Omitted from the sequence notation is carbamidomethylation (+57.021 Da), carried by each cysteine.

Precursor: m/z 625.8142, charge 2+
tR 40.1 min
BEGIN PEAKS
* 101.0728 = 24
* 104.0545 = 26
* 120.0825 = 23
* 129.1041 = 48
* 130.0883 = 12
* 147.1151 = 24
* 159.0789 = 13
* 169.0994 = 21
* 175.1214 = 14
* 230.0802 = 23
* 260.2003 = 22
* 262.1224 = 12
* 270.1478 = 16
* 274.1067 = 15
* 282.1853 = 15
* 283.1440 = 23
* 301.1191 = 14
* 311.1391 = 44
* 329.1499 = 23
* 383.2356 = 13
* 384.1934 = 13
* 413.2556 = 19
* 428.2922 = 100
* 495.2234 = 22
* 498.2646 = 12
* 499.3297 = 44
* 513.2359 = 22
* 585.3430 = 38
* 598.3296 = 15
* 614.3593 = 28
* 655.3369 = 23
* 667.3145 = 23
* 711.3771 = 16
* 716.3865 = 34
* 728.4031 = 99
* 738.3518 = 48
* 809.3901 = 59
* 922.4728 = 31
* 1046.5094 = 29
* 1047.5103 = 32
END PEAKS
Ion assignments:
175.1214: y1 +R
667.3145: y5
738.3518: y6 +A
809.3901: y7 +A
922.4728: y8 +L
329.1499: b3 +EAQ
311.1391: b3-18
101.0728: Imm-Q
120.0825: Imm-F
Top candidate: EAQLAASEFER (very strong)
Error: +16.0 ppm | Intensity explained: 26% | Bonds covered: 5 of 10 | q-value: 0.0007 | Protein: Site-specific integrase (CKN69_00785, A0A5F0MQS0) | Measured neutral mass: 1249.614 Da | Stretches of unproven order: E1-Q3, S7-E10

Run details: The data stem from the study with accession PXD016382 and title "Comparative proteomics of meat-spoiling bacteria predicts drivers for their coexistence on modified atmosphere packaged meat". Conditions of this sample: material: bacterial cells; medium: meat simulation medium; time: exponential growth phase. The digesting enzyme was trypsin. Fragmentation by HCD; spectra measured on Q Exactive HF-X.